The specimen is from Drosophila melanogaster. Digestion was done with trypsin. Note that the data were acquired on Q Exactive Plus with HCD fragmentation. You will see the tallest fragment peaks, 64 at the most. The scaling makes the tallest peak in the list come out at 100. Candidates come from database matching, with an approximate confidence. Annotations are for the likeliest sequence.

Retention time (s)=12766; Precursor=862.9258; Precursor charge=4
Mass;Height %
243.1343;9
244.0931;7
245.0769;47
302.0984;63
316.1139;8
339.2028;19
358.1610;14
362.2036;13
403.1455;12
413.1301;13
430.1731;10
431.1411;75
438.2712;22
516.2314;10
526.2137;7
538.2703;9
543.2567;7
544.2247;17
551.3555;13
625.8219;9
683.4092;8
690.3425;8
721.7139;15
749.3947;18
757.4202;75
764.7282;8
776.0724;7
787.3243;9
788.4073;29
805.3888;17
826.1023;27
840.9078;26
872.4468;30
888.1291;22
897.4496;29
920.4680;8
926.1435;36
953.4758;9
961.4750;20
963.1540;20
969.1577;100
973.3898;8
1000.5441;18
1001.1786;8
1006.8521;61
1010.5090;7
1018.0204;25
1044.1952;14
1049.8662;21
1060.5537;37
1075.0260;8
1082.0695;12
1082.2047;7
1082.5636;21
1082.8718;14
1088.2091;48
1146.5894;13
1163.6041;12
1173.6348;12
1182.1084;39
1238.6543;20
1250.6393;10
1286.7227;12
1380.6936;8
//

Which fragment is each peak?
int. EI (243.13), int. EN (244.09), int. DE (245.08), b3+ (302.10), int. ADE (316.11), int. DEI (358.16), y3+ (362.20), a4+ (403.15), b4-H2O+ (413.13), int. ENW (430.17), b4+ (431.14), a5+ (516.23), b5-H2O+ (526.21), int. IENW (543.26), b5+ (544.22), y11++ (625.82), y12++ (690.34), y19+++ (721.71), y7+ (757.42), y20+++ (764.73), y21+++ (788.41), y14++ (805.39), y22+++ (826.10), y15++ (840.91), y8+ (872.45), y23+++ (888.13), y16++ (897.45), b16++ (920.47), y24+++ (926.14), y17++ (961.48), y25+++ (969.16), b8+ (973.39), y9+ (1000.54), y26+++ (1006.85), y18++ (1018.02), y27+++ (1049.87), y19++ (1082.07), y19++ isotope (1082.56), y28+++ (1088.21), y20++ (1146.59), y10+ (1163.60), y21++ (1182.11), y22++ (1238.65), y11+ (1250.64)

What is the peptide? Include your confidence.
DADEIENWIAEKLQLATEESYKDPANIQSK (prob. 0.99)

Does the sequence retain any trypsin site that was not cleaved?
2 missed: after K12 and K22.

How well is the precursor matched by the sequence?
The calculated value is m/z 862.9243, and the resulting error is +1.7 ppm.